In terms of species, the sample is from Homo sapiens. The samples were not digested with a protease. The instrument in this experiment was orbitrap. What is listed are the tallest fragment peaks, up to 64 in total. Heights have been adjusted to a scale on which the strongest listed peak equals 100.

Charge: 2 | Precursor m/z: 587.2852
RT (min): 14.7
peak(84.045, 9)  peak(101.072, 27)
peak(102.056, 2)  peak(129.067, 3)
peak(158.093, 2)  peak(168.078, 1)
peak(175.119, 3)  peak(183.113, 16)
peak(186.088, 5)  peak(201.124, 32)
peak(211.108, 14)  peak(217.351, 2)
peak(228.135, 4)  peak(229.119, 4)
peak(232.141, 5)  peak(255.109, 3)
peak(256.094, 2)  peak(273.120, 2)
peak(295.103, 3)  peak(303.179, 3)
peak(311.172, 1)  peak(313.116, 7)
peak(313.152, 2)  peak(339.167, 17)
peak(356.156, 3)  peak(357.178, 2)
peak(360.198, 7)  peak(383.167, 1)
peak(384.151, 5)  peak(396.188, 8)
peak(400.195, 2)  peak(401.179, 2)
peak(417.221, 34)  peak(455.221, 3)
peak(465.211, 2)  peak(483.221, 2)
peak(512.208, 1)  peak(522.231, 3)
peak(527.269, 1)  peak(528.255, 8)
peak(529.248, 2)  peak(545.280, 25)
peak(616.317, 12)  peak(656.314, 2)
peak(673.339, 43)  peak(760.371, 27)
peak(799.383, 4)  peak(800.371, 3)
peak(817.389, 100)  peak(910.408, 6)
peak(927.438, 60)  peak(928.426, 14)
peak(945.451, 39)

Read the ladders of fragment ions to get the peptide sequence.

In neutral form, the 2+ precursor at m/z 587.2852 has a mass of 1172.556 Da.

y series from the C-terminal end, starting value H2O + H+ (19.018):
y1 175.119: +156.101 = R
y2 232.141: +57.022 = G
y3 303.179: +71.038 = A
y4 360.198: +57.019 = G
y5 417.221: +57.023 = G
y6 545.280: +128.059 = Q
y7 616.317: +71.037 = A
y8 673.339: +57.022 = G
y9 760.371: +87.032 = S
y10 817.389: +57.018 = G
y11 945.451: +128.062 = Q
Taking the last y ion from MH+ leaves 228.11 = a gap that could be D + L/I, or E + V, or M + P

The b series goes from the N-terminus, and its starting value is a proton (1.007):
b2 229.119: +228.112 = a gap that could be D + L/I, or E + V, or M + P
b3 357.178: +128.059 = Q

Reading, N- to C-terminus: <228.112>QGSGAQGGAGR (unresolved stretches are given as masses).

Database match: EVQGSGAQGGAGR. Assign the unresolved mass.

The gap of 228.112 is EV, calculated 228.111.
The peptide's calculated mass is 1172.553 Da.

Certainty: 99%
Matched peaks:
84.045,E-H2O immonium
101.072,Q immonium
102.056,a1
129.067,int GA
158.093,y1-NH3
175.119,y1
186.088,int QG
201.124,a2
211.108,b2-H2O
228.135,int VQ
229.119,b2
232.141,y2
255.109,int QGS-H2O
273.120,int QGS
303.179,y3
339.167,b3-H2O
357.178,b3
360.198,y4
396.188,b4-H2O
400.195,y5-NH3
417.221,y5
483.221,b5-H2O
528.255,y6-NH3
545.280,y6
616.317,y7
656.314,y8-NH3
673.339,y8
760.371,y9
799.383,y10-H2O
800.371,y10-NH3
817.389,y10
927.438,y11-H2O
928.426,y11-NH3
945.451,y11